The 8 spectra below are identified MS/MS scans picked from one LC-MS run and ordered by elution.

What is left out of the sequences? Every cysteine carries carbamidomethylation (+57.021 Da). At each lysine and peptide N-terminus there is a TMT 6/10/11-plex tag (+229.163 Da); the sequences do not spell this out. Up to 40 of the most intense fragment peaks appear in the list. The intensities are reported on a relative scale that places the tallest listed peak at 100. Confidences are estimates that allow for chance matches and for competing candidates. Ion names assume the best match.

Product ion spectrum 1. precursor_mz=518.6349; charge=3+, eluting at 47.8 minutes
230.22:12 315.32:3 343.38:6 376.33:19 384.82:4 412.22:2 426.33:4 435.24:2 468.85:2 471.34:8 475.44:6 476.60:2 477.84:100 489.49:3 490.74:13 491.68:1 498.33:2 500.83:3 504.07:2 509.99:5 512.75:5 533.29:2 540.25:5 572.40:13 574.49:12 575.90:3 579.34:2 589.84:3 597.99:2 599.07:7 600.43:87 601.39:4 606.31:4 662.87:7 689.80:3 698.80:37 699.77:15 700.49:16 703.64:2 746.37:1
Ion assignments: [(376.33, "y1"), (475.44, "y2"), (574.49, "y3"), (477.84, "y7++"), (606.31, "y9++"), (343.38, "b1"), (471.34, "b2"), (600.43, "b3"), (490.74, "b7++"), (589.84, "b9++"), (315.32, "a1"), (572.40, "a3"), (700.49, "a5"), (476.60, "y2 isotope"), (601.39, "b3 isotope")]
Sequence: IQEAGTEVVK, carrying a sodium ion in place of a proton (+21.982 Da) at an undetermined site
Estimated probability: 90%
Source protein: Malate dehydrogenase, mitochondrial (Mdh2, P08249); Measured neutral mass: 1552.883 Da

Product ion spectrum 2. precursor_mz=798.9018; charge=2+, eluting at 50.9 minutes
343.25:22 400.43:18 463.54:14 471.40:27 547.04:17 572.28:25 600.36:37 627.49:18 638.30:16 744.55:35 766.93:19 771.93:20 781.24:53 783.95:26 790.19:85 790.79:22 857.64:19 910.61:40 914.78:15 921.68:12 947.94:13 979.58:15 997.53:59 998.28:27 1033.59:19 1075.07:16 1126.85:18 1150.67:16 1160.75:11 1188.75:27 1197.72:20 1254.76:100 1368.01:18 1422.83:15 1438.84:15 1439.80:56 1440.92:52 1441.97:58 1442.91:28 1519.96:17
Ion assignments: [(910.61, "y8"), (997.53, "y9"), (1126.85, "y10"), (1197.72, "y11"), (1254.76, "y12"), (343.25, "b1"), (400.43, "b2"), (471.40, "b3"), (600.36, "b4"), (744.55, "b6"), (857.64, "b7"), (914.78, "b8"), (1188.75, "b10"), (1422.83, "b12"), (979.58, "y9-H2O"), (1160.75, "a10"), (790.19, "precursor-H2O++")]
Sequence: IGAQ[Deamidated]SGLGCNSFR
Estimated probability: 99%
Elemental formula: C64[13C]4H110N19[15N]O22S; Error: -2.4 ppm; Matched intensity: 49%; Source protein: Natriuretic peptides A (Nppa, P05125); Measured neutral mass: 1595.789 Da

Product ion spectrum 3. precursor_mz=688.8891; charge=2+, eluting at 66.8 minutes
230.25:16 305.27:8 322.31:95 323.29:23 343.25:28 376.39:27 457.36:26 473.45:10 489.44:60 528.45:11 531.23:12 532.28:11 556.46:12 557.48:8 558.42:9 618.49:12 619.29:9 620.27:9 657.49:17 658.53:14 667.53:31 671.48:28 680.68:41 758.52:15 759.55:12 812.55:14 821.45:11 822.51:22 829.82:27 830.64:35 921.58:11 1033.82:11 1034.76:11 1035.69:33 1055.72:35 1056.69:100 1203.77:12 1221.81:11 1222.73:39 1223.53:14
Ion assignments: [(322.31, "y2"), (821.45, "y7"), (343.25, "b1"), (457.36, "b2"), (556.46, "b3"), (657.49, "b4"), (758.52, "b5"), (1055.72, "b8"), (305.27, "y2-NH3"), (531.23, "y4-NH3"), (812.55, "b6-NH3"), (528.45, "a3")]
Sequence: LNVTTAPEFR
Estimated probability: 99%
Elemental formula: C59[13C]4H102N15[15N]O18; Error: -1.9 ppm; Matched intensity: 30%; Source protein: Cytochrome b-c1 complex subunit 2, mitochondrial (Uqcrc2, Q9DB77); Measured neutral mass: 1375.764 Da

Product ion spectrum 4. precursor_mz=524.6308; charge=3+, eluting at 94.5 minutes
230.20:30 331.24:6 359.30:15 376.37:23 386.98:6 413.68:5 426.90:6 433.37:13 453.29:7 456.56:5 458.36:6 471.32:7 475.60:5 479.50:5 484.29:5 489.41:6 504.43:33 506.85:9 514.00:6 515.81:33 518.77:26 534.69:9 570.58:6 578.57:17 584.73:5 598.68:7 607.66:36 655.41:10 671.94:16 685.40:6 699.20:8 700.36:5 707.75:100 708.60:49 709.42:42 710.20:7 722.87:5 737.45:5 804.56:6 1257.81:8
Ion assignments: [(376.37, "y1"), (433.37, "y2"), (504.43, "y3"), (655.41, "y4"), (484.29, "y7++"), (607.66, "y9++"), (359.30, "b1"), (458.36, "b2"), (804.56, "b5"), (534.69, "b7++"), (570.58, "b8++"), (331.24, "a1"), (518.77, "precursor-H2O+++")]
Sequence: EVFQALEAGK with a sodium ion in place of a proton (+21.982 Da) (unlocalised)
Estimated probability: 90%
Source protein: Xin actin-binding repeat-containing protein 1 (Xirp1, O70373); Measured neutral mass: 1570.871 Da

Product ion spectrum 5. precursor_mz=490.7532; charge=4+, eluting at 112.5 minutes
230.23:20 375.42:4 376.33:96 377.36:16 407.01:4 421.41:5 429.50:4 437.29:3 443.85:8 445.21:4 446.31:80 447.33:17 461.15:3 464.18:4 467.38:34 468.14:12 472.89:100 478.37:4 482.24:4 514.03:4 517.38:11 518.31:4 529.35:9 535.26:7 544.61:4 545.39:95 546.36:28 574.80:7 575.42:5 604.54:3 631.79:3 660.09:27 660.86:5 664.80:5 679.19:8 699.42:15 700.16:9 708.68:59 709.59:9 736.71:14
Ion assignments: [(376.33, "y1"), (574.80, "y8++"), (708.68, "y11++"), (446.31, "b2"), (545.39, "b3"), (699.42, "b5"), (736.71, "b12++"), (517.38, "a3"), (660.09, "y10++ or b11++"), (377.36, "y1 isotope"), (447.33, "b2 isotope"), (546.36, "b3 isotope")]
Sequence: SEVPGIFCAGADLK with a calcium ion in place of two protons (+37.947 Da) (unlocalised)
Estimated probability: 90%
Source protein: Methylglutaconyl-CoA hydratase, mitochondrial (Auh, Q9JLZ3); Measured neutral mass: 1958.984 Da

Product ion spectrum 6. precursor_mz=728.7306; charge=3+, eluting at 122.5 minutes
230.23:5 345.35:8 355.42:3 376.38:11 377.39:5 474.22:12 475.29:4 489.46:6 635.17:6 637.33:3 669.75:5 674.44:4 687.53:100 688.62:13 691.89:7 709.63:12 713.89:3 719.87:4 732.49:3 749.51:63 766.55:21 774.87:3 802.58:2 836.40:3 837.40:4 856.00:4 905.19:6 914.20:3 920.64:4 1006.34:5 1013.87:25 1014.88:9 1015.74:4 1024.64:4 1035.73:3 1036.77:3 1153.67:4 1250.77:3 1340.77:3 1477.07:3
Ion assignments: [(376.38, "y1"), (489.46, "y2"), (687.53, "y4"), (1036.77, "y7"), (1250.77, "y9"), (674.44, "y10++"), (709.63, "y11++"), (774.87, "y12++"), (856.00, "y13++"), (345.35, "b1"), (474.22, "b2"), (637.33, "b3"), (766.55, "b4"), (837.40, "b5"), (1035.73, "b7"), (749.51, "b11++"), (905.19, "b14++"), (475.29, "b2 isotope"), (688.62, "y4 isotope")]
Sequence: DEYEAPTIVLDPTIK + a sodium ion in place of a proton (+21.982 Da) (site open)
Estimated probability: 90%
Source protein: Titin (Ttn, A2ASS6); Measured neutral mass: 2183.170 Da

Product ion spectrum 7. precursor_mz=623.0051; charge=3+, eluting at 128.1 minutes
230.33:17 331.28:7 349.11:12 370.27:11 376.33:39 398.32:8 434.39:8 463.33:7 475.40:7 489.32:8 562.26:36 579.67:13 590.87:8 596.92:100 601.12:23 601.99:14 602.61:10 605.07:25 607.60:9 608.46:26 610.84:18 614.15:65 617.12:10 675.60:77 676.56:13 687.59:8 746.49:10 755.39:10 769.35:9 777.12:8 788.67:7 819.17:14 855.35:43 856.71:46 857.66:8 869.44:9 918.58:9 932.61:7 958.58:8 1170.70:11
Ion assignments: [(376.33, "y1"), (675.60, "y3"), (687.59, "y9++"), (769.35, "y10++"), (331.28, "b1"), (958.58, "b6"), (596.92, "b8++"), (746.49, "b10++"), (562.26, "y2 or y7++"), (617.12, "precursor-H2O+++"), (676.56, "y3 isotope")]
Sequence: TYSYLTPDLWK with a sodium ion in place of a proton (+21.982 Da); the site is not settled
Estimated probability: 90%
Source protein: Small ribosomal subunit protein uS5 (Rps2, P25444); Measured neutral mass: 1865.993 Da

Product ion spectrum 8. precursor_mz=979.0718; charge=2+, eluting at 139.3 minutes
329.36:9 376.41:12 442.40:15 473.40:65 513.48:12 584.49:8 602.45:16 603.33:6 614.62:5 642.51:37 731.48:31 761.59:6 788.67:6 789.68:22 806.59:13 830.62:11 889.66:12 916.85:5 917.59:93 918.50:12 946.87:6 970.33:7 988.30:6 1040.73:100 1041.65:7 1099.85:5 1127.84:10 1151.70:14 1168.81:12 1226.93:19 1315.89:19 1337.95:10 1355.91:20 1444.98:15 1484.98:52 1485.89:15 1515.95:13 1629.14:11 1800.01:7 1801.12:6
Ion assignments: [(376.41, "y1"), (473.40, "y2"), (602.45, "y3"), (731.48, "y4"), (830.62, "y5"), (1040.73, "y7"), (1168.81, "y8"), (1315.89, "y9"), (1444.98, "y10"), (1515.95, "y11"), (1629.14, "y12"), (329.36, "b1"), (442.40, "b2"), (513.48, "b3"), (642.51, "b4"), (789.68, "b5"), (917.59, "b6"), (1127.84, "b8"), (1226.93, "b9"), (1355.91, "b10"), (1484.98, "b11"), (584.49, "y3-H2O"), (1151.70, "y8-NH3"), (1337.95, "b10-H2O"), (614.62, "a4"), (761.59, "a5"), (889.66, "a6"), (1099.85, "a8"), (970.33, "precursor-H2O++"), (603.33, "y3 isotope"), (918.50, "b6 isotope"), (1041.65, "y7 isotope"), (1485.89, "b11 isotope")]
Sequence: VLAEFQPLVEEPK
Estimated probability: 99%
Elemental formula: C86[13C]8H151N17[15N]2O25; Error: -2.4 ppm; Matched intensity: 93%; Source protein: Albumin (Alb, P07724); Measured neutral mass: 1956.129 Da

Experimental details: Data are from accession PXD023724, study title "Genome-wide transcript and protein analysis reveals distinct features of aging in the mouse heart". The sample originates from Mus musculus. Recorded for this sample: strain: Diversity Outbred; material: heart; mixed in run: 10 mice of ages 6, 12 and 18 months, both sexes. Proteolysis: trypsin. Instrument used: Orbitrap Fusion. Fragmentation used: CID. Fragment tolerance: 0.5 m/z.